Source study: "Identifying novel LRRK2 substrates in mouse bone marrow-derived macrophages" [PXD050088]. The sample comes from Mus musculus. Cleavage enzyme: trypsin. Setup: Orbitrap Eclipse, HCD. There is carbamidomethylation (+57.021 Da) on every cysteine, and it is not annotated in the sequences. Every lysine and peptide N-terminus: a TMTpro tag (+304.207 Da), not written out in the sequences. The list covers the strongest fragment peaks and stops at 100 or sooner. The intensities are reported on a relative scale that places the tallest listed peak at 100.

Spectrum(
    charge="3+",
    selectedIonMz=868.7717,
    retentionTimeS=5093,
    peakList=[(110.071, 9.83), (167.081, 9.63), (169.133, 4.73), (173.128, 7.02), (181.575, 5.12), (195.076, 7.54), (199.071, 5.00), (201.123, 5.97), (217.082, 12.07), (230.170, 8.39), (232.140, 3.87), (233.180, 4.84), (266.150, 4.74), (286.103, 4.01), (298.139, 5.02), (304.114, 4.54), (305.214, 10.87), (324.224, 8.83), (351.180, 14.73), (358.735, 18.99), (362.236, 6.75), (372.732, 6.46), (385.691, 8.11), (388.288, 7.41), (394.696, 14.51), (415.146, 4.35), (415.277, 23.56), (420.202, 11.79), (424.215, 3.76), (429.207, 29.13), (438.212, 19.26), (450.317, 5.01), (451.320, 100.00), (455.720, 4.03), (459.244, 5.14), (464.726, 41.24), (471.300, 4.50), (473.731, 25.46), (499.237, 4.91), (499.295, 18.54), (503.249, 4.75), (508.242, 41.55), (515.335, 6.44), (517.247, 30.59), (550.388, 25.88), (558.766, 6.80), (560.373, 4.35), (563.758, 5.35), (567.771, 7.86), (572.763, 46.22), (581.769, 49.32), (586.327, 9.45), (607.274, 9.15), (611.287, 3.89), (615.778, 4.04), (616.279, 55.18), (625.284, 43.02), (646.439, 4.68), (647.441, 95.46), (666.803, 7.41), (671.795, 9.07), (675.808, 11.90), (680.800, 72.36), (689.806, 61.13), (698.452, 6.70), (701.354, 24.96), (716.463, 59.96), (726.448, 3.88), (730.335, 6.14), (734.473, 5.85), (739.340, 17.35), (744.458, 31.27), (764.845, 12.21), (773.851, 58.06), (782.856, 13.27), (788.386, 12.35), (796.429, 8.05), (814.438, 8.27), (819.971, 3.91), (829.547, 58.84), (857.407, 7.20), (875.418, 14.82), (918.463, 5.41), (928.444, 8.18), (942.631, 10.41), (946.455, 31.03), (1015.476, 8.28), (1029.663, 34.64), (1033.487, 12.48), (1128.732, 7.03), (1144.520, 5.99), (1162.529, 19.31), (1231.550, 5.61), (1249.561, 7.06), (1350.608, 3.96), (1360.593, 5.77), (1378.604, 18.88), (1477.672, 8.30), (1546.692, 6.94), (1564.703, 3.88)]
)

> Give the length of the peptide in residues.
The peptide is 19 residues long.

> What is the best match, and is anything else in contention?
GHSDSSASESEVSLLS(ph)PVK, probability 99%

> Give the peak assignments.
451.320 y1, 550.388 y2, 647.441 y3, 324.224 y3++, 814.438 y4, 362.236 b1, 499.295 b2, 586.327 b3, 701.354 b4, 351.180 b4++, 788.386 b5, 394.696 b5++, 875.418 b6, 438.212 b6++, 946.455 b7, 473.731 b7++, 1033.487 b8, 517.247 b8++, 1162.529 b9, 581.769 b9++, 1249.561 b10, 625.284 b10++, 1378.604 b11, 689.806 b11++, 1477.672 b12, 739.340 b12++, 1564.703 b13, 782.856 b13++, 716.463 y4-H3PO4, 796.429 y4-H2O, 358.735 y4-H3PO4++, 829.547 y5-H3PO4, 415.277 y5-H3PO4++, 942.631 y6-H3PO4, 1029.663 y7-H3PO4, 515.335 y7-H3PO4++, 1128.732 y8-H3PO4, 385.691 b5-H2O++, 857.407 b6-H2O, 429.207 b6-H2O++, 928.444 b7-H2O, 464.726 b7-H2O++, 1015.476 b8-H2O, 508.242 b8-H2O++, 1144.520 b9-H2O, 572.763 b9-H2O++, 1231.550 b10-H2O, 616.279 b10-H2O++, 1360.593 b11-H2O, 680.800 b11-H2O++, 730.335 b12-H2O++, 1546.692 b13-H2O, 773.851 b13-H2O++, 471.300 a2, 918.463 a7, 1350.608 a11, 173.128 int SL-CO, 199.071 int SE-H2O, 201.123 int SL, 217.082 int SE, 286.103 int SES-H2O, 304.114 int SES, 110.071 imm H, 305.214 tag ion

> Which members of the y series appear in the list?
y1, y2, y3 and y4.

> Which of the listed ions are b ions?
b1, b2, b3, b4, b5, b6, b7, b8, b9, b10, b11, b12 and b13.